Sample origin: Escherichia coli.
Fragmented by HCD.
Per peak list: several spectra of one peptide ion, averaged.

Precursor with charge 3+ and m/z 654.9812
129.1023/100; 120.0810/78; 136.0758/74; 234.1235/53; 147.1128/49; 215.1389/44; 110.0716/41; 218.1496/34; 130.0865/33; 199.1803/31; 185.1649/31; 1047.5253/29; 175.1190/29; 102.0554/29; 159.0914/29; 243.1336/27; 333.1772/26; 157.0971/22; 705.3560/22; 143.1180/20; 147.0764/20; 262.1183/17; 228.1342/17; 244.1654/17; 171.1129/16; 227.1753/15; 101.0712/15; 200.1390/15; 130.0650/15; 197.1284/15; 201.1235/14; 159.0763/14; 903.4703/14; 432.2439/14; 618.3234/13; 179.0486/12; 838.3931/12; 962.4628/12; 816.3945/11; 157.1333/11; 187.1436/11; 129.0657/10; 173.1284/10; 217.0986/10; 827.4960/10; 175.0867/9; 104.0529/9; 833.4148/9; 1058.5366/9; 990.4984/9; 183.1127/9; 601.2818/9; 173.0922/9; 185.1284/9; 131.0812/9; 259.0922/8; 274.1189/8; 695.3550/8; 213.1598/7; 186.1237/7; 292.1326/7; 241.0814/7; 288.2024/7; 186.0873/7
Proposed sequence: LEAGETLSAEEQSWVDAK
Conf.: 99%
Modifications: none; Calculated mass: 1961.9218 Da; Explained intensity: 39%; Source protein: Der GTPase-activating protein YihI (yihI, P0A8H6); Taxon: Escherichia coli; Residues whose order the peaks leave open: L1-E2, A3-T6, L7-E10
Peak labels:
mz,ion
101.0712,imm Q
102.0554,imm E
129.1023,y1-H2O
130.0865,y1-NH3
147.1128,y1
159.0914,imm W
200.1390,y2-H2O
201.1235,y2-NH3
215.1389,a2
218.1496,y2
243.1336,b2
333.1772,y3
432.2439,y4
601.2818,b6
618.3234,y5
705.3560,y6
816.3945,y7-NH3
833.4148,y7
962.4628,y8